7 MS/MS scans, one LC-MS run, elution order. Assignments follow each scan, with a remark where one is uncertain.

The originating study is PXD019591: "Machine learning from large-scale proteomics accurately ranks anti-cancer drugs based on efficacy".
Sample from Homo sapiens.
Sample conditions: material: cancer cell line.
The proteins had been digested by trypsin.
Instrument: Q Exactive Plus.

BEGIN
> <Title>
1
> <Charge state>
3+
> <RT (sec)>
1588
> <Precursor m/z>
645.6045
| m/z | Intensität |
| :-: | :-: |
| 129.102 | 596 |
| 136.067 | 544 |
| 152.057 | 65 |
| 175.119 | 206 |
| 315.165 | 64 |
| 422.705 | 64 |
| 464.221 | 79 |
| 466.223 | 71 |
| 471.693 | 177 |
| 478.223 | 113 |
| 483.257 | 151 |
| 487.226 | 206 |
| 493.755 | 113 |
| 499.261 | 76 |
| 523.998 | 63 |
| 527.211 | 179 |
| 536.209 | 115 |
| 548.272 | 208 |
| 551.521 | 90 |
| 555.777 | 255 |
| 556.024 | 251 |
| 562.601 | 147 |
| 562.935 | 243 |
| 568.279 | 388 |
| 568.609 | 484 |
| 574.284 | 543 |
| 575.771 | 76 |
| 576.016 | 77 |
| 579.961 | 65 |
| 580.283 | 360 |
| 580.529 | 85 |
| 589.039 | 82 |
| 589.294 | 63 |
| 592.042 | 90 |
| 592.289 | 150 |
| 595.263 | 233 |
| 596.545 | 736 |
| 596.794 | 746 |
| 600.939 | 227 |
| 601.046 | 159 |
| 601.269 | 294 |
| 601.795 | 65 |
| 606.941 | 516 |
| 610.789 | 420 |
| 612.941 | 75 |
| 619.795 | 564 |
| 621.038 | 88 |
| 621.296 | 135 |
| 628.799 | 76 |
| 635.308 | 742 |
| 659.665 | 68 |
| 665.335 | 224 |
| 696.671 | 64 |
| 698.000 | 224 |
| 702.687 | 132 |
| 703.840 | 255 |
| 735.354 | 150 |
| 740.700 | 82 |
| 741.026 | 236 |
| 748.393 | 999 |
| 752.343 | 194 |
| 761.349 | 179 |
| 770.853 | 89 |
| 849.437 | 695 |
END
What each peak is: {"y1": 175.119, "b3": 315.165, "b5-H3PO4": 483.257, "y9++": 493.755, "y5": 548.272, "parent-H3PO4+++": 612.941, "y12-H3PO4++": 628.799, "y6": 635.308, "y7": 748.393, "y8": 849.437}
Proposed peptides:
1) KADS[Phospho]VSS[Phospho]NHTLSSNATR, probability 50%
2) KADS[Phospho]VS[Phospho]SNHTLSSNATR, probability 45%
Same sequence; the site is what is uncertain.
Protein match: Neurotensin receptor type 1 (NTSR1, P30989)
Protein's organism: Homo sapiens

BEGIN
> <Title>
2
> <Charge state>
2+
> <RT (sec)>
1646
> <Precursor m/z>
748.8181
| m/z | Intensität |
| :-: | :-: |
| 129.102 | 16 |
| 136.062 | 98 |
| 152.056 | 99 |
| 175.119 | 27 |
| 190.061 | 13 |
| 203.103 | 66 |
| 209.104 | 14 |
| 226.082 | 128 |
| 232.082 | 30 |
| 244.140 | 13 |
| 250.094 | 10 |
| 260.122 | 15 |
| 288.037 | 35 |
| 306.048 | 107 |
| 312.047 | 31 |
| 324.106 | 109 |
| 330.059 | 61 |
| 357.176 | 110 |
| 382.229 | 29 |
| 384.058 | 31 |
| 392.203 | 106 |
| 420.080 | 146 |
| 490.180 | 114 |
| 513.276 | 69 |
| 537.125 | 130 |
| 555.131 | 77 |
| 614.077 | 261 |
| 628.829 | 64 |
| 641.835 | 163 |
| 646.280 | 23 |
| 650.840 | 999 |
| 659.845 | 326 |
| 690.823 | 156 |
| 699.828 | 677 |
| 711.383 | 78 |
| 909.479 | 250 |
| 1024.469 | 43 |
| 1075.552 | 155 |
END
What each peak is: {"y1": 175.119, "y2-H2O": 244.140, "b2": 324.106, "b4-H3PO4": 490.180, "y5": 513.276, "parent-H3PO4++": 699.828, "y7": 711.383, "y9": 909.479, "y11-H3PO4": 1075.552}
Proposed peptides:
1) RS[Phospho]PS[Phospho]PTPTPGPSR, probability 90%
Explained intensity: 31%
Protein match: Histone H3-like centromeric protein A (CENPA, P49450)
Protein's organism: Homo sapiens

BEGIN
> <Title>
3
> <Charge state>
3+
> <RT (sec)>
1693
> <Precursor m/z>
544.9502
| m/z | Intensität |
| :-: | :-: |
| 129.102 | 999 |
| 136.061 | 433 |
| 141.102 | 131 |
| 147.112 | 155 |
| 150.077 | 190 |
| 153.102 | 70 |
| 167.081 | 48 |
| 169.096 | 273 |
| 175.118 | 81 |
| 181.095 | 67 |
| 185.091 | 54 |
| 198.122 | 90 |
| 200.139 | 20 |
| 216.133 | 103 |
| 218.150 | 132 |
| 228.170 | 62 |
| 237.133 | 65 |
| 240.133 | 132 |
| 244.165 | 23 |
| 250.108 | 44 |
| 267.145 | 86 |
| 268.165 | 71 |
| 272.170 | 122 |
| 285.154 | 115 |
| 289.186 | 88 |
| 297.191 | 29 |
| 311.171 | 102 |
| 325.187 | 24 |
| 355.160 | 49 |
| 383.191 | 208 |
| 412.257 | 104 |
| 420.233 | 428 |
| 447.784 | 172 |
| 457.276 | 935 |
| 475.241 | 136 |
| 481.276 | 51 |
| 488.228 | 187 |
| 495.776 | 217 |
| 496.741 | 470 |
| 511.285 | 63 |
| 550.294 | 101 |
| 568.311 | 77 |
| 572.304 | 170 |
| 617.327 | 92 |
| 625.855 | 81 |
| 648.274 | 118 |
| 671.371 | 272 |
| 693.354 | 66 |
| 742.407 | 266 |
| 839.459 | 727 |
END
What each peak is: {"y1-H2O": 129.102, "internal PA-CO": 141.102, "y1": 147.112, "internal PS-H2O": 167.081, "internal PA": 169.096, "internal PS": 185.091, "b2-H2O": 198.122, "y2-H2O": 200.139, "b2": 216.133, "y2": 218.150, "internal VK": 228.170, "internal PAA": 240.133, "internal PAV": 268.165, "b3-H3PO4": 285.154, "y3": 289.186, "internal KPA": 297.191, "internal PAAA": 311.171, "internal DPAA": 355.160, "internal PAVD": 383.191, "internal PSVK": 412.257, "y9++": 420.233, "y5": 457.276, "b6-H3PO4": 568.311, "y6": 572.304, "y13++": 625.855, "b6-H2O": 648.274, "y7": 671.371, "y8": 742.407, "y9": 839.459}
Proposed peptides:
1) KSS[Phospho]PSVKPAVDPAAAK, probability 95%
Explained intensity: 69%
Protein match: Anamorsin (CIAPIN1, Q6FI81)
Protein's organism: Homo sapiens

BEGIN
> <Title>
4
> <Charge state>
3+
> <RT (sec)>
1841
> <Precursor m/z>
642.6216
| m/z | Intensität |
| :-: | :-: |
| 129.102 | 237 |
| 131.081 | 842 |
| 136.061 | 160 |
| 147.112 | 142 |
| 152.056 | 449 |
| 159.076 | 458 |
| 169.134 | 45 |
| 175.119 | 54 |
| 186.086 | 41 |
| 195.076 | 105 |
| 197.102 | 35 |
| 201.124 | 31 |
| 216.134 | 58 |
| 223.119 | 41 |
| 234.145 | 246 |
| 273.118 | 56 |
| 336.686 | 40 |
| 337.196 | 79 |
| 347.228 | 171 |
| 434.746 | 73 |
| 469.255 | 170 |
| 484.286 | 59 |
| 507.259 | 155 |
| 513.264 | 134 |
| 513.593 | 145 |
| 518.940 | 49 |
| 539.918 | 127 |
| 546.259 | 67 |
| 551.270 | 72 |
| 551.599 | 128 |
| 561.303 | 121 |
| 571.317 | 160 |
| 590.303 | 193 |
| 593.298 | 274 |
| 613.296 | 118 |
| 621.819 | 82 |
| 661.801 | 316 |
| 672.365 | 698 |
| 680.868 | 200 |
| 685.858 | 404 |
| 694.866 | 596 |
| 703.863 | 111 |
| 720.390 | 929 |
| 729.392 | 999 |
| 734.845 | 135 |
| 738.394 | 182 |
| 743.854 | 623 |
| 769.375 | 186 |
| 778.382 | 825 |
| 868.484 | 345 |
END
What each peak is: {"y1-H2O": 129.102, "a2": 131.081, "y1": 147.112, "b2": 159.076, "y2-H2O": 216.134, "y2": 234.145, "b3": 273.118, "y6++": 336.686, "y3": 347.228, "y8++": 434.746, "y9-H3PO4++": 469.255, "y4": 484.286, "y11-H3PO4++": 561.303, "y5": 571.317, "y6": 672.365, "y14-H3PO4++": 778.382, "y8": 868.484}
Proposed peptides:
1) SANPT[Phospho]RPSS[Phospho]PVTSHISK, probability 55%
2) SANPTRPS[Phospho]S[Phospho]PVTSHISK, probability 40%
Same sequence; the site is what is uncertain.
Protein match: Ubiquitin carboxyl-terminal hydrolase BAP1 (BAP1, Q92560)
Protein's organism: Homo sapiens

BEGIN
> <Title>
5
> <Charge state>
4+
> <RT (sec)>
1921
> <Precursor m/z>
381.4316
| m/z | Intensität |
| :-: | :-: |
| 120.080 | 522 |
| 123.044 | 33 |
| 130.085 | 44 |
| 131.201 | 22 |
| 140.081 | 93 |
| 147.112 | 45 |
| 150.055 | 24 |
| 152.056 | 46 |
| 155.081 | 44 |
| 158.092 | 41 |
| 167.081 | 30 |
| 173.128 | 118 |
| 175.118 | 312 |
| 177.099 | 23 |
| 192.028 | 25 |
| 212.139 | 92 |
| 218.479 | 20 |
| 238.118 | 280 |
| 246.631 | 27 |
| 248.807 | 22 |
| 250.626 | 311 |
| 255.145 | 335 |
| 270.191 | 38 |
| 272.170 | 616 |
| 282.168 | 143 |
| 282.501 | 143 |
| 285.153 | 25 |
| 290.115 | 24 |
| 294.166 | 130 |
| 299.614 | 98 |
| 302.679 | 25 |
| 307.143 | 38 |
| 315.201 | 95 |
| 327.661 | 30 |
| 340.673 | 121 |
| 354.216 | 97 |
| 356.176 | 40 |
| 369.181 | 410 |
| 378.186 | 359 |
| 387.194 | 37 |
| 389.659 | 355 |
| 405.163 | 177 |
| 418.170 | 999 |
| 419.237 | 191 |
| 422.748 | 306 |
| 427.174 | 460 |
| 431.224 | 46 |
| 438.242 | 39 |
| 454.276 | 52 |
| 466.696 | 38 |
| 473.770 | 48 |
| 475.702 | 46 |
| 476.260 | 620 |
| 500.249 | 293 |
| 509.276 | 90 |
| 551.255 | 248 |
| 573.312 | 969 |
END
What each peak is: {"imm. F": 120.080, "internal GP": 155.081, "y1-NH3": 158.092, "y1": 175.118, "b4-H3PO4++": 250.626, "y2-NH3": 255.145, "y2": 272.170, "b2": 294.166, "b4++": 299.614, "b7-H3PO4++": 378.186, "b6-H2O++": 389.659, "b7-H2O++": 418.170, "y3": 419.237, "b7++": 427.174, "b3": 431.224, "b8-H2O++": 466.696, "b8++": 475.702, "y4": 476.260, "b4-H3PO4": 500.249, "y5": 573.312}
Proposed peptides:
1) HRHS[Phospho]PTGPPGFPR, probability 99%
Explained intensity: 68%
Protein match: RNA-binding protein 10 (RBM10, P98175)
Protein's organism: Homo sapiens

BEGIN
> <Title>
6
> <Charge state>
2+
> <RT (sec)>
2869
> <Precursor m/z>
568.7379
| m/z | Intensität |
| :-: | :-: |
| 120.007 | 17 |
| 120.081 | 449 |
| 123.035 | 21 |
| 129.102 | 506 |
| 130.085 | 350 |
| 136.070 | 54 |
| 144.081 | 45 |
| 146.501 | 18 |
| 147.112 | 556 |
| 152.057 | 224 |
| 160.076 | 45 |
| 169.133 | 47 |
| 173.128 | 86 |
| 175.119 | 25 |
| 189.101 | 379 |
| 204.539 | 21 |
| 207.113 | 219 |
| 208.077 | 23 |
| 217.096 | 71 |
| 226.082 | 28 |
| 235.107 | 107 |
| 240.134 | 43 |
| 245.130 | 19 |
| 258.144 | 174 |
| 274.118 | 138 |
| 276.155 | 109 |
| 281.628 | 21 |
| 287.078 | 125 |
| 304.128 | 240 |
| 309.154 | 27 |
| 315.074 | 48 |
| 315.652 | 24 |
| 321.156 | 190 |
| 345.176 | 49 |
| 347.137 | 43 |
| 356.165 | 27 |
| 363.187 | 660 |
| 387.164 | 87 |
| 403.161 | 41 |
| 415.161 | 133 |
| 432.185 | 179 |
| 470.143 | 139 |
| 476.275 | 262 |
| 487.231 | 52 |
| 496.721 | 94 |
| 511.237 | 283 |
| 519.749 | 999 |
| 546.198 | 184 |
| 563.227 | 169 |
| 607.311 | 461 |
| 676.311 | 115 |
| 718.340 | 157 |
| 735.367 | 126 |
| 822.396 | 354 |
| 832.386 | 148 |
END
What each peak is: {"imm. F": 120.081, "y1-H2O": 129.102, "y1-NH3": 130.085, "y1": 147.112, "internal FS-CO": 207.113, "b2-H3PO4": 217.096, "internal FS": 235.107, "internal MI": 245.130, "y2-H2O": 258.144, "y2": 276.155, "a2": 287.078, "b3-H3PO4": 304.128, "b2": 315.074, "y3-H2O": 345.176, "internal SQM": 347.137, "y3": 363.187, "b4-H3PO4": 432.185, "y4": 476.275, "parent-H3PO4++": 519.749, "b5-H3PO4": 563.227, "y5": 607.311, "b6-H3PO4": 676.311, "y6-NH3": 718.340, "y6": 735.367, "y7": 822.396}
Proposed peptides:
1) S[Phospho]FSQMISEK, probability 99%
Explained intensity: 71%
Protein match: Unconventional myosin-IXb (MYO9B, Q13459)
Protein's organism: Homo sapiens

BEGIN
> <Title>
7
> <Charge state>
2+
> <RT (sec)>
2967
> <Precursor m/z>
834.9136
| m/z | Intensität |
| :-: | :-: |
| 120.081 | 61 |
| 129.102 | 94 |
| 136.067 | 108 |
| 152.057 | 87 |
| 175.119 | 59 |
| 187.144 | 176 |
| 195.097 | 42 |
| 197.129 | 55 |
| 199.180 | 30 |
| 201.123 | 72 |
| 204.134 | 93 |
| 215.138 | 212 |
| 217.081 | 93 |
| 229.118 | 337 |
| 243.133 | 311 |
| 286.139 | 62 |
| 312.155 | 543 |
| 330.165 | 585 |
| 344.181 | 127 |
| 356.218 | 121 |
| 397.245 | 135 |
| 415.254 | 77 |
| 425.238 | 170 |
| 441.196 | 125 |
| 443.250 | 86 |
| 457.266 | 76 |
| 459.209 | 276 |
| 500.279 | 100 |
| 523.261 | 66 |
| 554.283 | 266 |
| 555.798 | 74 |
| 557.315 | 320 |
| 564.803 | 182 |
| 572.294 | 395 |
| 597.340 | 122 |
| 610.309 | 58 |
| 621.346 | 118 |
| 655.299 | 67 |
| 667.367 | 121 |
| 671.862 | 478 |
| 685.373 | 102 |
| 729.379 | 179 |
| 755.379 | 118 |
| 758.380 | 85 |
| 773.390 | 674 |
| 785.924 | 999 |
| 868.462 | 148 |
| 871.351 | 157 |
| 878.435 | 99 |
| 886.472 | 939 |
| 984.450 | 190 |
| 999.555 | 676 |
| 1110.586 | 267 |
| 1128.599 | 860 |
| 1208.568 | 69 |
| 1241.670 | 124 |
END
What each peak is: {"y1-H2O": 129.102, "internal TI-CO": 187.144, "internal TI-H2O": 197.129, "a2": 201.123, "y2": 204.134, "internal TI": 215.138, "internal DT": 217.081, "b2": 229.118, "internal IE": 243.133, "b3-H2O": 312.155, "b3": 330.165, "internal TIE": 344.181, "internal IEI": 356.218, "a4": 415.254, "b4-H2O": 425.238, "b4": 443.250, "internal TIEI": 457.266, "internal DTIE": 459.209, "y9-H3PO4++": 500.279, "b5-H2O": 554.283, "y5-H3PO4": 557.315, "y10-H3PO4++": 564.803, "b5": 572.294, "y11-H3PO4++": 621.346, "b6-H2O": 667.367, "b6": 685.373, "y13-H3PO4++": 729.379, "y7-H3PO4": 773.390, "parent-H3PO4++": 785.924, "y8-H3PO4": 886.472, "y8": 984.450, "y9-H3PO4": 999.555, "y10-H3PO4": 1128.599, "y10-H2O": 1208.568}
Proposed peptides:
1) IDTIEIITDRQS[Phospho]GK, probability 99%
Explained intensity: 79%
Protein match: Heterogeneous nuclear ribonucleoproteins A2/B1 (HNRNPA2B1, P22626)
Protein's organism: Homo sapiens